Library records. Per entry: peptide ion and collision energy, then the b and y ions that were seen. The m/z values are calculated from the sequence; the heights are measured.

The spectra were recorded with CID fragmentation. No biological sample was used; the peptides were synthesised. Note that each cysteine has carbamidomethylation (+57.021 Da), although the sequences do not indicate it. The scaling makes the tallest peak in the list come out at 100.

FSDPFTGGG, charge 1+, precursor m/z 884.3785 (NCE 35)
291.130 <4%> <y4>;
438.198 <3%> <y5>;
447.187 <2%> <b4>;
535.251 <100%> <y6>;
594.256 <31%> <b5>;
650.278 <30%> <y7>;
695.304 <74%> <b6>;
737.310 <5%> <y8>;
752.325 <66%> <b7>;
809.346 <59%> <b8>

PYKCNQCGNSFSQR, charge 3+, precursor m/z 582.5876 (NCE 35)
175.119 <5%> <y1>;
261.123 <12%> <b2>;
275.128 <2%> <b4^2>;
303.178 <7%> <y2>;
332.150 <9%> <b5^2>;
389.218 <9%> <b3>;
390.210 <30%> <y3>;
396.179 <7%> <b6^2>;
398.191 <2%> <y7^2>;
476.194 <14%> <b7^2>;
478.206 <9%> <y8^2>;
504.705 <14%> <b8^2>;
537.278 <49%> <y4>;
542.235 <12%> <y9^2>;
549.249 <14%> <b4>;
561.726 <33%> <b9^2>;
599.257 <5%> <y10^2>;
605.242 <7%> <b10^2>;
624.310 <67%> <y5>;
663.292 <7%> <b5>;
679.272 <19%> <y11^2>;
738.353 <26%> <y6>;
743.320 <100%> <y12^2>;
786.322 <5%> <b13^2>;
791.350 <16%> <b6>;
795.374 <51%> <y7>;
824.851 <81%> <y13^2>;
955.405 <28%> <y8>;
1008.403 <2%> <b8>

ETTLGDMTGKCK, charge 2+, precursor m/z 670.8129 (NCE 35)
307.143 <17%> <y2>;
448.702 <8%> <y8^2>;
492.260 <17%> <y4>;
505.244 <17%> <y9^2>;
555.768 <38%> <y10^2>;
593.308 <17%> <y5>;
606.292 <21%> <y11^2>;
617.278 <12%> <b6>;
724.348 <46%> <y6>;
839.375 <21%> <y7>;
896.396 <100%> <y8>;
1009.481 <25%> <y9>;
1110.528 <17%> <y10>;
1194.513 <8%> <b11>

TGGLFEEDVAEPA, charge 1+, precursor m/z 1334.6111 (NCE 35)
734.336 <5%> <b7>;
849.362 <3%> <b8>;
948.431 <11%> <b9>;
1019.468 <13%> <b10>;
1148.511 <100%> <b11>;
1245.563 <3%> <b12>

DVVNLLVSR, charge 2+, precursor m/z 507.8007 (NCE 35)
175.119 <8%> <y1>;
215.103 <54%> <b2>;
262.151 <60%> <y2>;
314.171 <27%> <b3>;
361.219 <89%> <y3>;
400.753 <43%> <y7^2>;
428.214 <13%> <b4>;
450.287 <2%> <y8^2>;
474.303 <90%> <y4>;
541.298 <48%> <b5>;
587.388 <27%> <y5>;
654.382 <52%> <b6>;
701.430 <83%> <y6>;
753.451 <36%> <b7>;
800.499 <100%> <y7>;
840.483 <8%> <b8>

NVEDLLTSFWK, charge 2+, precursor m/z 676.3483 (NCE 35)
214.119 <9%> <b2>;
333.192 <8%> <y2>;
334.674 <1%> <y5^2>;
343.161 <6%> <b3>;
458.188 <6%> <b4>;
480.261 <18%> <y3>;
567.293 <41%> <y4>;
569.793 <2%> <y9^2>;
571.272 <17%> <b5>;
619.327 <4%> <y10^2>;
668.340 <39%> <y5>;
684.356 <7%> <b6>;
781.424 <33%> <y6>;
785.404 <24%> <b7>;
872.436 <6%> <b8>;
894.508 <10%> <y7>;
1009.535 <25%> <y8>;
1019.504 <4%> <b9>;
1138.578 <100%> <y9>;
1205.584 <14%> <b10>

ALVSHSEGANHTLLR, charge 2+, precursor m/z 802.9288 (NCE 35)
284.197 <2%> <b3>;
288.203 <5%> <y2>;
371.229 <2%> <b4>;
391.196 <5%> <b8^2>;
401.287 <7%> <y3>;
441.251 <2%> <y8^2>;
502.335 <15%> <y4>;
508.288 <13%> <b5>;
549.289 <8%> <y10^2>;
595.320 <15%> <b6>;
602.789 <5%> <b12^2>;
617.818 <43%> <y11^2>;
639.394 <18%> <y5>;
659.331 <2%> <b13^2>;
661.334 <79%> <y12^2>;
710.868 <54%> <y13^2>;
715.873 <3%> <b14^2>;
724.362 <21%> <b7>;
753.437 <23%> <y6>;
767.410 <10%> <y14^2>;
781.384 <16%> <b8>;
824.474 <11%> <y7>;
852.421 <8%> <b9>;
881.495 <64%> <y8>;
966.464 <10%> <b10>;
1010.538 <49%> <y9>;
1097.570 <100%> <y10>;
1103.523 <10%> <b11>;
1204.571 <7%> <b12>;
1234.629 <21%> <y11>;
1317.655 <5%> <b13>;
1321.661 <20%> <y12>;
1420.729 <2%> <y13>;
1430.739 <13%> <b14>

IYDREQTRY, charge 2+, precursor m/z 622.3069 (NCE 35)
277.155 <4%> <b2>;
338.182 <3%> <y2>;
392.182 <2%> <b3>;
426.720 <100%> <y6^2>;
439.230 <5%> <y3>;
453.719 <1%> <b7^2>;
484.233 <9%> <y7^2>;
531.770 <33%> <b8^2>;
548.283 <8%> <b4>;
565.765 <5%> <y8^2>;
567.289 <18%> <y4>;
677.325 <12%> <b5>;
696.331 <10%> <y5>;
805.384 <7%> <b6>;
906.432 <7%> <b7>

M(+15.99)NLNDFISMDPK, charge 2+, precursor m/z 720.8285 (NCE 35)
244.166 <55%> <y2>;
262.086 <16%> <b2>;
359.193 <21%> <y3>;
375.170 <37%> <b3>;
489.213 <11%> <b4>;
490.233 <18%> <y4>;
533.747 <5%> <y9^2>;
577.265 <100%> <y5>;
590.289 <18%> <y10^2>;
604.240 <34%> <b5>;
647.311 <18%> <y11^2>;
690.349 <63%> <y6>;
751.308 <8%> <b6>;
837.417 <32%> <y7>;
864.392 <34%> <b7>;
951.424 <11%> <b8>;
952.444 <29%> <y8>;
1066.487 <87%> <y9>;
1082.464 <13%> <b9>;
1179.571 <29%> <y10>;
1197.491 <68%> <b10>;
1293.614 <5%> <y11>;
1294.544 <24%> <b11>

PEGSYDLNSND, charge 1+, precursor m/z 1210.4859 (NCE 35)
371.156 <3%> <b4>;
449.163 <4%> <y4>;
534.219 <16%> <b5>;
562.247 <9%> <y5>;
649.246 <100%> <b6>;
677.274 <6%> <y6>;
762.330 <51%> <b7>;
840.337 <15%> <y7>;
876.373 <64%> <b8>;
927.369 <13%> <y8>;
963.405 <34%> <b9>;
984.391 <32%> <y9>;
1077.448 <66%> <b10>;
1113.433 <8%> <y10>